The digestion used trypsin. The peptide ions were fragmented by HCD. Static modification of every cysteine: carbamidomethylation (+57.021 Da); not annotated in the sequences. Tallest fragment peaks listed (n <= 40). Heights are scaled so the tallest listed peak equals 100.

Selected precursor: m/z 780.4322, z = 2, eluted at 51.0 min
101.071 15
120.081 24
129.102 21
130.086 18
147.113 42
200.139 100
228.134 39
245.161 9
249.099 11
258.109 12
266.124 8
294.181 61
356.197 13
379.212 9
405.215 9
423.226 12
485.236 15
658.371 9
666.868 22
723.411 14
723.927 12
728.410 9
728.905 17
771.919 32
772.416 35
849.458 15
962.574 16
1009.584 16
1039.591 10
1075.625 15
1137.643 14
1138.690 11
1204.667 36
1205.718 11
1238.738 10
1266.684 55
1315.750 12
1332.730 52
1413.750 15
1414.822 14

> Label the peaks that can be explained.
y1 +K 147.11
y2 +F 294.18
y3 +E 423.23
y7 849.46
y9 +LL 1075.63
y10 +E 1204.67
y11 +Q 1332.73
y11++ 666.87
y12++ +I 723.41
b2 +NI 228.13
b3 +Q 356.20
b4 +E 485.24
b9 1009.58
b10 +Q 1137.64
b11 +E 1266.68
b12 +F 1413.75
y1-H2O 129.10
y1-NH3 130.09
y3-H2O 405.22
a2 200.14
precursor-NH3++ 771.92
int(QE) 258.11
Q immonium 101.07
F immonium 120.08
precursor-NH3++ isotope 772.42

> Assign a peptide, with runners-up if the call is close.
NIQELLRAAQEFK (secure, 99%)

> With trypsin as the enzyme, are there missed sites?
Yes, 1; the enzyme did not cut after R7.